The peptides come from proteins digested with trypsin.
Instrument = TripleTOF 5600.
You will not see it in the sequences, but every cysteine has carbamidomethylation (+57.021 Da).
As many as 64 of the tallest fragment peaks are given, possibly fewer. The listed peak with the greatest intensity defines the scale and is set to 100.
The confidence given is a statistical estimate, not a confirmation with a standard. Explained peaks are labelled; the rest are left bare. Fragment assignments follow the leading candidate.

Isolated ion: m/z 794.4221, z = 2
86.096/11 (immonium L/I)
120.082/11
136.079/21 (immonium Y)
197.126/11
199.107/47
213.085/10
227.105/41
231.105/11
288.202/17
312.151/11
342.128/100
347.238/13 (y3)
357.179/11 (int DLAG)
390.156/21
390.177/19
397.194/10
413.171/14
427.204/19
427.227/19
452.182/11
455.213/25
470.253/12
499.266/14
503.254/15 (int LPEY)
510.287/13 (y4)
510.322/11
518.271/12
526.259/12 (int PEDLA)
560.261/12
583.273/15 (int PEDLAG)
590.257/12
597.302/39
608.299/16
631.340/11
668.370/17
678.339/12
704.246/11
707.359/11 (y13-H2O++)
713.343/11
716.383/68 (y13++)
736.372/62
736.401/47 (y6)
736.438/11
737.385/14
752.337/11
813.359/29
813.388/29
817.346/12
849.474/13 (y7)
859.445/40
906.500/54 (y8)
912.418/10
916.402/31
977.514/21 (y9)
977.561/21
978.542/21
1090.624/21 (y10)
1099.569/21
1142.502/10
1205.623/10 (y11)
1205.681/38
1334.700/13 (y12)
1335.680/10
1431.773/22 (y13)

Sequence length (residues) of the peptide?
A total of 15 residues.

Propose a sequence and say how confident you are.
GVPEDLAGLPEYLSK
Chance of being right: 99%
Other candidates: none

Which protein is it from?
Transient receptor potential cation channel subfamily V member 2 (TRPV2, Q9Y5S1), residues 86 to 100.